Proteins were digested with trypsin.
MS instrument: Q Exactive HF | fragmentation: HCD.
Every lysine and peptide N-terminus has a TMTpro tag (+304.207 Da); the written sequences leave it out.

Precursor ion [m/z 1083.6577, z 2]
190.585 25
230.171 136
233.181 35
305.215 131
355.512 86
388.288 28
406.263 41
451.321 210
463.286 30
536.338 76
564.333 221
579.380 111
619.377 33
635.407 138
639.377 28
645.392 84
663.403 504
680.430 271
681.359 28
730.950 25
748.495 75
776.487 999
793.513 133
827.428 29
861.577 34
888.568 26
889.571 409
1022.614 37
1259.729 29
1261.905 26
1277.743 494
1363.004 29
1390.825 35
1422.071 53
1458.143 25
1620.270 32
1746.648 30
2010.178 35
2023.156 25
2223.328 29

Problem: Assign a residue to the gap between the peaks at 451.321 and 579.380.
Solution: With a residue mass of 128.059, glutamine (Q) matches the gap of 128.059.

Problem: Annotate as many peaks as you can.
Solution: 451.321 (y(1) +K), 579.380 (y(2) +Q), 680.430 (y(3) +T), 793.513 (y(4) +L), 1022.614 (y(6) +TQ), 1277.743 (y(9) +PGT), 639.377 (y(9)^2+), 1390.825 (y(10) +I), 406.263 (b(1) +T), 463.286 (b(2) +G), 564.333 (b(3) +T), 663.403 (b(4) +V), 776.487 (b(5) +L), 889.571 (b(6) +I), 1259.729 (y(9)-18), 645.392 (b(4)-18), 536.338 (a(3)), 635.407 (a(4)), 748.495 (a(5)), 861.577 (a(6)), 305.215 (intact tag)

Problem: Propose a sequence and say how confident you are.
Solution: TGTVLIPGTTQLTQK
Probability: 99%
Alternatives: none close